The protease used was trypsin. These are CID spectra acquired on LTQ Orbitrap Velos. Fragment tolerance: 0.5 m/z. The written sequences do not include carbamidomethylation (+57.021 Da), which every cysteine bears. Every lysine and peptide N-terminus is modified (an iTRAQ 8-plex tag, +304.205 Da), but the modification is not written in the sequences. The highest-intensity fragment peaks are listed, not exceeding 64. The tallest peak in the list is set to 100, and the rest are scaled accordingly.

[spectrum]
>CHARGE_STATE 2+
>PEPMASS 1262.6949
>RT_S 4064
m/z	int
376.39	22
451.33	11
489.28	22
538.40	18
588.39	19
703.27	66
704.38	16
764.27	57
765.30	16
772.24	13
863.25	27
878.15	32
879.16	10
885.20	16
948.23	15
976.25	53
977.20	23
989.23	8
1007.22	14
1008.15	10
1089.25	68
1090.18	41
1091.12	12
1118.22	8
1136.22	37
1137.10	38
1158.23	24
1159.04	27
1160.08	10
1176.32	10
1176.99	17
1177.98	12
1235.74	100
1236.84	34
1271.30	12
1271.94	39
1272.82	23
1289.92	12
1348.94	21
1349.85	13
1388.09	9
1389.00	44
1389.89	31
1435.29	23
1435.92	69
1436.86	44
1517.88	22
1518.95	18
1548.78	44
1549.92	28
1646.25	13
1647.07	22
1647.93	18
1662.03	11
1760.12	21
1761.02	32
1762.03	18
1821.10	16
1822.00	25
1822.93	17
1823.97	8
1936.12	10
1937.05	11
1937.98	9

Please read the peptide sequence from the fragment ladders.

The precursor ion (m/z 1262.6949, charge 2+) has a neutral mass of 2523.375 Da.

For the y series, read from the C-terminus and start from water plus a proton (19.018):
y1 451.33: +432.31 = K(+304.21)
y2 538.40: +87.07 = S
y4 764.27: +225.87 = maybe E + P, or L/I + L/I; order not shown
y5 878.15: +113.88 = N
y6 1007.22: +129.07 = E
y7 1136.22: +129.00 = E
y8 1235.74: +99.52 = V
y10 1435.92: +200.18 = maybe A + E, or L/I + S, or T + V; order not shown
y11 1548.78: +112.86 = L/I
y13 1822.00: +273.22 = maybe C(+57.02) + L/I, or S + W; order not shown
MH+ minus the last y ion: 702.38 = a gap, not read here

Start at 1.007 (a proton) and follow the b series from the N-terminus:
b2 489.28: +488.27 = maybe A + L/I, or P + S, after taking off the terminal +304.21; order not shown
b3 588.39: +99.11 = V
b4 703.27: +114.88 = D
b5 863.25: +159.98 = C(+57.02)
b6 976.25: +113.00 = L/I
b7 1089.25: +113.00 = L/I
b8 1176.32: +87.07 = S
b? 1517.88: +341.56 = a gap, not read here
b? 1761.02: +243.14 = maybe D + Q, or E + N, or G + W, or R + S; order not shown

b 1176.32 plus y 1235.74 differs from the neutral mass plus two protons by 113.33 = L/I

Result: [488.27]VDCLLSLVEEN[225.87]SK, incomplete where a mass is shown. L is written for L/I.

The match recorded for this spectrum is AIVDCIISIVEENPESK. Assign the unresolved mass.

[+304.2054]-AI weighs 488.327, for the gap of 488.27.
PE weighs 226.095, for the gap of 225.87.
Calculated mass 2523.372 Da; observed 2523.375 Da.

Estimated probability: 99%
Fragment ions: 451.33 = y1+; 538.40 = y2+; 764.27 = y4+; 878.15 = y5+; 1007.22 = y6+; 1136.22 = y7+; 1235.74 = y8+; 1435.92 = y10+; 1548.78 = y11+; 1822.00 = y13+; 489.28 = b2+; 588.39 = b3+; 703.27 = b4+; 863.25 = b5+; 976.25 = b6+; 1089.25 = b7+; 1176.32 = b8+; 1517.88 = b11+; 1761.02 = b13+; 1118.22 = y7-H2O+; 704.38 = b4+ 13C; 765.30 = y4+ 13C; 879.16 = y5+ 13C; 977.20 = b6+ 13C; 1008.15 = y6+ 13C; 1090.18 = b7+ 13C; 1236.84 = y8+ 13C; 1436.86 = y10+ 13C; 1518.95 = b11+ 13C; 1549.92 = y11+ 13C; 1762.03 = b13+ 13C; 1822.93 = y13+ 13C